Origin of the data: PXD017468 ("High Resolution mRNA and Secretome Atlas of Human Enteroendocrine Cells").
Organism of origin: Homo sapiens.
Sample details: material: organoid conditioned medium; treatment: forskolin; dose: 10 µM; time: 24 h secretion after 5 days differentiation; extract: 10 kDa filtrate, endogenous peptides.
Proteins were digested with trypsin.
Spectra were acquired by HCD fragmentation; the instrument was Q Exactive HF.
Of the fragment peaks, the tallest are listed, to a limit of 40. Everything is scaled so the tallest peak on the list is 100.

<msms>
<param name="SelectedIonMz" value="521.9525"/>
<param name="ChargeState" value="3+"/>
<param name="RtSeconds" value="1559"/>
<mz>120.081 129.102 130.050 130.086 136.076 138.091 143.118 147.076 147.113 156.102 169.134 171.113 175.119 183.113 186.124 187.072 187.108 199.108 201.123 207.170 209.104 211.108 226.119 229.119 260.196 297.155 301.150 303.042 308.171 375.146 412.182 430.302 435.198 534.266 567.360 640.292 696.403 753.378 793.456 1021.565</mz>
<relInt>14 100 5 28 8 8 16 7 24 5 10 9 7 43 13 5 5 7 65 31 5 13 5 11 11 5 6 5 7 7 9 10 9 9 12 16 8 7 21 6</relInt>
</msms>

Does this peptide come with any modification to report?
No reportable modification.

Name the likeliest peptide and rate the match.
EVEGKDLPEHAVLK, probability 99%

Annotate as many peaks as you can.
y1 +K at 147.113; y2 +L at 260.196; y4 +AV at 430.302; y5 +H at 567.360; y6 +E at 696.403; y7 +P at 793.456; y9 +DL at 1021.565; b2 +EV at 229.119; y1-H2O at 129.102; y1-NH3 at 130.086; b2-H2O at 211.108; b6-H2O at 640.292; b7-H2O at 753.378; a2 at 201.123; internal GKD at 301.150; internal HAV at 308.171; internal PEHA at 435.198; internal PEHAV at 534.266